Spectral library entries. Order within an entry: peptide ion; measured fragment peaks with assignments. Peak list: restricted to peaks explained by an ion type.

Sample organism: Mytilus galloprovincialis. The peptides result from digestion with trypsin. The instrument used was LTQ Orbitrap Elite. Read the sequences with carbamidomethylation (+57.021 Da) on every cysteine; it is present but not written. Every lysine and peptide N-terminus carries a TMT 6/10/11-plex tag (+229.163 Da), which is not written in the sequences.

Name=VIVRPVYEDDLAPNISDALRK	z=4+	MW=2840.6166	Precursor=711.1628
m/z|Int.|annotation
136.076|191|Imm-Y
230.171|819|cleaved tag
266.693|50|y2++
301.245|94|a1
329.239|156|b1
358.753|189|y4++
376.276|194|y1
442.323|221|b2
515.349|129|y2-NH3
523.168|51|int. YEDD
541.393|80|b3
650.879|69|b9++
680.465|299|b4-NH3
699.473|53|y4-NH3
713.935|51|y11++
719.294|59|int. PVYEDD
876.584|113|b6-NH3
901.525|273|y6-NH3
918.551|105|y6
1145.679|70|y8
1242.740|654|y9
1313.777|162|y10
1415.768|999|b10
1528.857|345|b11
1571.892|106|a12
1599.888|339|b12
Est. probability: 99%

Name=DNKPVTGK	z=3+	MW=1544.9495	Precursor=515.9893
m/z|Int.|annotation
230.170|999|cleaved tag
345.196|288|b1
376.273|70|y1
408.752|111|b3++
431.242|53|a2
433.296|261|y2
459.238|148|b2
534.344|460|y3
601.384|60|y7++
633.409|56|y4
730.464|770|y5
788.501|295|a3
913.544|69|b4
Est. probability: 99%

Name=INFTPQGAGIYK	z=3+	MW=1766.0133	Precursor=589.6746
m/z|Int.|annotation
120.080|250|Imm-F
136.075|104|Imm-Y
186.086|48|int. QG
198.122|123|int. PQ-CO
226.117|200|int. PQ
230.168|565|cleaved tag
283.137|203|int. PQG
315.258|130|a1
343.250|173|b1
376.273|514|y1
457.293|689|b2
539.335|999|y2
576.365|489|a3
604.360|675|b3
652.417|150|y3
677.416|201|a4
687.397|175|b4-H2O
705.408|677|b4
709.440|358|y4
780.471|63|y5
837.497|204|y6
Est. probability: 99%

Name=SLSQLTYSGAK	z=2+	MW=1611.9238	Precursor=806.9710
m/z|Int.|annotation
136.076|37|Imm-Y
216.098|90|int. SGA
230.170|999|cleaved tag
289.207|150|a1
317.202|547|b1
329.182|42|int. LSQ
376.276|219|y1
402.292|150|a2
430.286|211|b2
447.313|89|y2
489.323|55|a3
504.335|174|y3
517.318|300|b3
591.367|247|y4
617.382|180|a4
627.366|85|b4-H2O
645.378|486|b4
730.467|100|a5
754.430|190|y5
758.461|298|b5
841.499|64|b6-H2O
855.479|283|y6
859.511|157|b6
968.566|64|y7
1022.572|57|b7
1183.653|58|y9
Est. probability: 99%

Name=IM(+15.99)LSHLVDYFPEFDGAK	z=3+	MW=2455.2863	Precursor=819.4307
m/z|Int.|annotation
110.070|999|Imm-H
120.080|140|Imm-F
136.075|187|Imm-Y
230.168|719|cleaved tag
315.257|192|a1
343.251|120|b1
376.272|416|y1
414.232|165|b5++
490.285|187|b2
504.330|598|y3
539.369|134|b3-CH4SO
603.366|182|b3
619.356|284|y4
626.402|427|b4-CH4SO
690.399|604|b4
763.460|174|b5-CH4SO
766.420|301|y5
827.457|207|b5
992.512|273|y7
Est. probability: 99%